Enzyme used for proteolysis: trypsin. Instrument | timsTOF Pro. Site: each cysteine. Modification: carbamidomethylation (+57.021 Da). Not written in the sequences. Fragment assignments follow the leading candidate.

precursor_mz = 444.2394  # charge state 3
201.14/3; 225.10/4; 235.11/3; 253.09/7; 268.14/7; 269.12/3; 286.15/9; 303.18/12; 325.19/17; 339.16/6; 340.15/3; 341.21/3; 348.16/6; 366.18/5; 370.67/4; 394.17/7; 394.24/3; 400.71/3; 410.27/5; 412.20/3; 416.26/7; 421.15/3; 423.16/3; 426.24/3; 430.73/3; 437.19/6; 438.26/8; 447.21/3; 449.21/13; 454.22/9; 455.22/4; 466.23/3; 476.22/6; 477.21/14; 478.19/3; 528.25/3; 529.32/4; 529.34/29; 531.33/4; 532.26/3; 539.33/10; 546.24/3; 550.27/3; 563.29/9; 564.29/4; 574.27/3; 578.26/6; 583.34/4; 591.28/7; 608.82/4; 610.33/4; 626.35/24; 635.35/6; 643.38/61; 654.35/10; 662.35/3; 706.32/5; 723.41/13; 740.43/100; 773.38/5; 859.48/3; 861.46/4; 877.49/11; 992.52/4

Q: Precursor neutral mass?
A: In daltons, 1329.696, from (m/z − 1.00728) × 3.

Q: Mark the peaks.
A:
- 303.18: y2
- 416.26: y3
- 529.34: y4
- 643.38: y5
- 740.43: y6
- 877.49: y7
- 992.52: y8
- 454.22: b4
- 591.28: b5
- 286.15: y2-NH3
- 626.35: y5-NH3
- 723.41: y6-NH3
- 430.73: y7-NH3(2+)
- 608.82: y10-NH3(2+)
- 437.19: b4-NH3
- 225.10: internal DH-CO
- 253.09: internal DH
- 325.19: internal PNL
- 438.26: internal PNLI

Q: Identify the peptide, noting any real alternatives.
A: PQLDHPNLIQR (0.99)

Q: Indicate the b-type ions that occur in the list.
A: b4 and b5.